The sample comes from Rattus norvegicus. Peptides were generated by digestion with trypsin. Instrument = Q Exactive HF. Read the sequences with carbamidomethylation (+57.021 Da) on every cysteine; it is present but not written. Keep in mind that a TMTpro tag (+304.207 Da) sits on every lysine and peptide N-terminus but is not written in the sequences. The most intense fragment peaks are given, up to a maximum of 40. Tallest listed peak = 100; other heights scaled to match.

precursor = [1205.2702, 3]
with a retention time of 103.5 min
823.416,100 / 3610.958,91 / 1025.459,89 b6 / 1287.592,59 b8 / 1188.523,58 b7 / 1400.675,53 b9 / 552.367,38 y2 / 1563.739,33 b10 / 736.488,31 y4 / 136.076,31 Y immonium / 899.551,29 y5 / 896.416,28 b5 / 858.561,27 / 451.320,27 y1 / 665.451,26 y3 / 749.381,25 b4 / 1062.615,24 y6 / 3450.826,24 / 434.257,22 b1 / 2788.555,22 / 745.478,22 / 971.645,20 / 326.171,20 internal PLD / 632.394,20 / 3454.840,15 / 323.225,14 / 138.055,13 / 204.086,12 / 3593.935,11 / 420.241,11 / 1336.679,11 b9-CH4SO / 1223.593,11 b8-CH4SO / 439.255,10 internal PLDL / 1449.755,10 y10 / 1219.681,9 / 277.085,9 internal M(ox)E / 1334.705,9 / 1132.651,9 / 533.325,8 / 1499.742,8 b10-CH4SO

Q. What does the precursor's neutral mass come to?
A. Using (m/z − 1.00728) × 3, the mass is 3612.789 Da.

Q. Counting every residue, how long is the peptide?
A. The peptide is 25 residues long.

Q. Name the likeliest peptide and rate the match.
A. EPSMM(ox)EYVLYPLDLYNDSAYYALTK
Probability: 0.95

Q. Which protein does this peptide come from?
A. Cytoplasmic FMR1-interacting protein (Cyfip2, A0A0G2JT63), residues 681 to 705.

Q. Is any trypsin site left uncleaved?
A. Zero.